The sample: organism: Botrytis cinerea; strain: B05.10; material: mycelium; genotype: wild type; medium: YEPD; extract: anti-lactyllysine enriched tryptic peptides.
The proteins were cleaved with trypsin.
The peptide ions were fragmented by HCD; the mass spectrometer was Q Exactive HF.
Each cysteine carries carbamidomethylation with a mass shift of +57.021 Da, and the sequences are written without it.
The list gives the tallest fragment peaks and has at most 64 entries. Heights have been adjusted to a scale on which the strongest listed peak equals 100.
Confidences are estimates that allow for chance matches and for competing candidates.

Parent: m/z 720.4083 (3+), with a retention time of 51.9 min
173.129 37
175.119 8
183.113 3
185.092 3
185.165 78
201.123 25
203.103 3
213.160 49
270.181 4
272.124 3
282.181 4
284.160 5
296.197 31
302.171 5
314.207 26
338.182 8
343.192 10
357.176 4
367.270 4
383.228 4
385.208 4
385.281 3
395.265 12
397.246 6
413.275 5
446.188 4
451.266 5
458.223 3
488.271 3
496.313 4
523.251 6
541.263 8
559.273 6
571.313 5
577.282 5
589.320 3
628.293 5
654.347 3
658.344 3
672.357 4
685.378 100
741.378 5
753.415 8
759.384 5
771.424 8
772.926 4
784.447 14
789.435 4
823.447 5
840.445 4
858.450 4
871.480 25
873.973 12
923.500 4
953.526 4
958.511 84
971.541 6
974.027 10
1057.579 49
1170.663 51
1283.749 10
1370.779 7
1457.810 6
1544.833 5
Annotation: 175.119 y1 | 338.182 y2 | 451.266 y3 | 685.378 y5 | 343.192 y5++ | 784.447 y6 | 871.480 y7 | 958.511 y8 | 1057.579 y9 | 1170.663 y10 | 1283.749 y11 | 1370.779 y12 | 1457.810 y13 | 1544.833 y14 | 772.926 y14++ | 823.447 y15++ | 873.973 y16++ | 923.500 y17++ | 974.027 y18++ | 213.160 b2 | 314.207 b3 | 413.275 b4 | 789.435 b8 | 296.197 b3-H2O | 395.265 b4-H2O | 496.313 b5-H2O | 771.424 b8-H2O | 858.450 b9-H2O | 971.541 b10-H2O | 185.165 a2 | 385.281 a4 | 173.129 int. VT-CO | 183.113 int. VT-H2O | 185.092 int. TT-H2O | 201.123 int. VT | 203.103 int. TT | 284.160 int. SVP | 302.171 int. TVT
Interpretation: LVTVTTSSSILVSSVPHLYR
Confidence: 0.99
Error: +1.5 ppm
Share of listed intensity explained: 86%
Bond coverage: 17 of 19
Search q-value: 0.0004
Precursor neutral mass: 2158.203 Da